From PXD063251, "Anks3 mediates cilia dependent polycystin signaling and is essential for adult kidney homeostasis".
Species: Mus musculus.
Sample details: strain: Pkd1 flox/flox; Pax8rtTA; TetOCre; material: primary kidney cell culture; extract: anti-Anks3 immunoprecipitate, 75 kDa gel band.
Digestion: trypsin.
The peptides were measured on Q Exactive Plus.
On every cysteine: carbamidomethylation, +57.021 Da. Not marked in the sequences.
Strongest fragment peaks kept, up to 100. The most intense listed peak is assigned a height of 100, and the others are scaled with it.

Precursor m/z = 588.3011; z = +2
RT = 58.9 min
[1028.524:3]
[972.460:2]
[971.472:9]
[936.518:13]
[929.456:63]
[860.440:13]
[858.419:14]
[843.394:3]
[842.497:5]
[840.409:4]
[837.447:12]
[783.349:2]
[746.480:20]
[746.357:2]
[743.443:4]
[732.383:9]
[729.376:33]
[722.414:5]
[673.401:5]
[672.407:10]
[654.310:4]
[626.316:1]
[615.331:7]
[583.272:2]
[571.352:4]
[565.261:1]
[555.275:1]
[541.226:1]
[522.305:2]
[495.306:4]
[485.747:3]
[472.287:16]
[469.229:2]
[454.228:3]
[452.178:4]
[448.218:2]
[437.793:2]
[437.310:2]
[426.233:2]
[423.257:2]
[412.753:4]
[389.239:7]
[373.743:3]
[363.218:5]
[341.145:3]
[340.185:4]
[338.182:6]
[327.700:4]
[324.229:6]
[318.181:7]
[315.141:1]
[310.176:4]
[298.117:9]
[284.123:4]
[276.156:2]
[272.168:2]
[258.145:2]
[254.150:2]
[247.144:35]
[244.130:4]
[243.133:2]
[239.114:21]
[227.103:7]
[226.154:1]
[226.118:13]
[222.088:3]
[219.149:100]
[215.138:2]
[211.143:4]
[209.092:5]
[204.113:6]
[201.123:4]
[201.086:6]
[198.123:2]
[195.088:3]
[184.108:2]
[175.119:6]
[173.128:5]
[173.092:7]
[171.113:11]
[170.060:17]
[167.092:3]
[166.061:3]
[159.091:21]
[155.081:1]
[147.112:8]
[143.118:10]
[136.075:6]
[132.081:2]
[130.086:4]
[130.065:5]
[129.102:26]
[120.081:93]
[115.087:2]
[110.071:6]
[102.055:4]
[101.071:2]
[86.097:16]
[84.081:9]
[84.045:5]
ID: FVAEGGPELEK - secure, 99%
Precursor error: +0.5 ppm | Backbone bonds with an ion: 8 of 10 | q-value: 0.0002 | Protein match: SURP and G-patch domain-containing protein 1 (Sugp1, Q8CH02) | Taxon: Mus musculus | Precursor neutral mass: 1174.588 Da | Order taken from the database: P7-E8
Peaks accounted for: {"imm(E-H2O)": 84.05, "imm(K-NH3)": 84.08, "imm(L/I)": 86.10, "imm(E)": 102.06, "imm(F)": 120.08, "y1-H2O": 129.10, "y1-NH3": 130.09, "VA-CO internal": 143.12, "y1": 147.11, "GP internal": 155.08, "VA internal": 171.11, "AE-CO internal": 173.09, "AE internal": 201.09, "PE-H2O internal": 209.09, "EL-CO internal": 215.14, "a2": 219.15, "PE internal": 227.10, "EL internal": 243.13, "b2": 247.14, "y2-H2O": 258.15, "y2": 276.16, "GPE internal": 284.12, "b3": 318.18, "PEL internal": 340.19, "EGGP internal": 341.15, "y3": 389.24, "PELE internal": 469.23, "y5": 615.33, "y7": 729.38, "y8-H2O": 840.41, "y8": 858.42, "y9": 929.46, "y10": 1028.52}